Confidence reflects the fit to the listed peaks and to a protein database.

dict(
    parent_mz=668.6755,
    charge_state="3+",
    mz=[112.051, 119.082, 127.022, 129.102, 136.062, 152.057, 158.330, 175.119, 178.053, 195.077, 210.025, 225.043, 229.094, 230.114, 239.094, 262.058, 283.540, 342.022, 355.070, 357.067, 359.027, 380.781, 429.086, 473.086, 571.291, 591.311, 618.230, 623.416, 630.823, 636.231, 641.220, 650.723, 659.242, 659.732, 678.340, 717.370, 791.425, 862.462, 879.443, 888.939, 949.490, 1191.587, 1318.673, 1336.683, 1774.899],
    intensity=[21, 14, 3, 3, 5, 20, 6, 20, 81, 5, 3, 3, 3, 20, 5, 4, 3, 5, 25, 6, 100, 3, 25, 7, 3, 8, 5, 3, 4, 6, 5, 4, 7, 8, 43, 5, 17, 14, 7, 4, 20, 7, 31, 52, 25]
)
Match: TQNNINKNQSALSSSIER
Assignment confidence: 99%
Monoisotopic mass: 2003.0032 Da; Cleavages seen: 9 of 17; From protein: Flagellin (fliC, P04949); Protein positions: 14-31; Protein's organism: Escherichia coli; Neutral mass: 2003.005 Da
Fragment matches: 175.12 is y1 | 230.11 is b2 | 571.29 is b5 | 591.31 is y5 | 678.34 is y6 | 717.37 is y13(2+) | 791.43 is y7 | 862.46 is y8 | 879.44 is y16-NH3(2+) | 949.49 is y9 | 1191.59 is y11 | 1774.90 is y16

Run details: Sample organism: Escherichia coli. Sample conditions: strain: chi1488 (minicell-producing); material: minicells (cell poles); extract: anti-GFP pull-down of MS2-GFP-bound RNA, on-bead tryptic digest. The digesting enzyme was trypsin. Instrument for these spectra: Q Exactive Plus. Charge deconvolution was applied to those fragments whose charge was readable.